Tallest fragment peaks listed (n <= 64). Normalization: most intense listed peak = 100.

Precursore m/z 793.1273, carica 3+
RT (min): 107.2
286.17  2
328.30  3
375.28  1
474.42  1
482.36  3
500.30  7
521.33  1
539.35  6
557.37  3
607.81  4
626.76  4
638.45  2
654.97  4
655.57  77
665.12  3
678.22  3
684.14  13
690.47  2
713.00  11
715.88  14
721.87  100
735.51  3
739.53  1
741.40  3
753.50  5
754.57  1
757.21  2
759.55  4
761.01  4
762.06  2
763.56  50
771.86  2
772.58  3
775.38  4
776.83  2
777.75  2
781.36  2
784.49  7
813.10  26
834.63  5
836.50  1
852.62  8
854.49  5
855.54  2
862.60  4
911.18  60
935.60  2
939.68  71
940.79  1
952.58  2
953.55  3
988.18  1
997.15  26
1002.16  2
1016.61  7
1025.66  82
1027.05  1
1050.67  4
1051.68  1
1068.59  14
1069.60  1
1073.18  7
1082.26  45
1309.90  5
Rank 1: TLLGDGPVVTDPK(tmt)APNVVVTR
Match confidence: almost certain, 99%
Runners-up: n/a
Chemical formula: C103[13C]4H182N27[15N]O32 | Monoisotopic mass: 2376.3579 Da | Precursor mass error: +0.9 ppm | Intensity explained: 90% | Bonds covered: 11 of 20 | Order not shown by the fragments: T1-L2, P12-A14, P15-R21
Labelled peaks: b3 328.30, b5-H2O 482.36, b5 500.30, b6-H2O 539.35, b6 557.37, y10++ 655.57, y18+++ 684.14, y11++ 713.00, y19-H2O+++ 715.88, y19+++ 721.87, b8-H2O 735.51, b8 753.50, b8 isotope 754.57, y12++ 763.56, y7 784.49, y13++ 813.10, b9 852.62, y14++ 862.60, y15++ 911.18, b10-H2O 935.60, y16++ 939.68, b10 953.55, y17++ 997.15, y18-H2O++ 1016.61, y18++ 1025.66, b11-H2O 1050.67, b11-H2O isotope 1051.68, b11 1068.59, b11 isotope 1069.60, y19-H2O++ 1073.18, y19++ 1082.26, y10 1309.90

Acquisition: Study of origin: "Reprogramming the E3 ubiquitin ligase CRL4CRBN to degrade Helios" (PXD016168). In terms of species, the sample is from Homo sapiens. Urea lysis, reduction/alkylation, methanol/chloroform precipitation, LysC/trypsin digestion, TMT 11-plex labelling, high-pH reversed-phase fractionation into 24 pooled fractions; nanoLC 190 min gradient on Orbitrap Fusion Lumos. Proteolysis: trypsin. The peptide ions were fragmented by CID; the mass spectrometer was Orbitrap Fusion Lumos. MS2 resolution: low (0.5 m/z tolerance).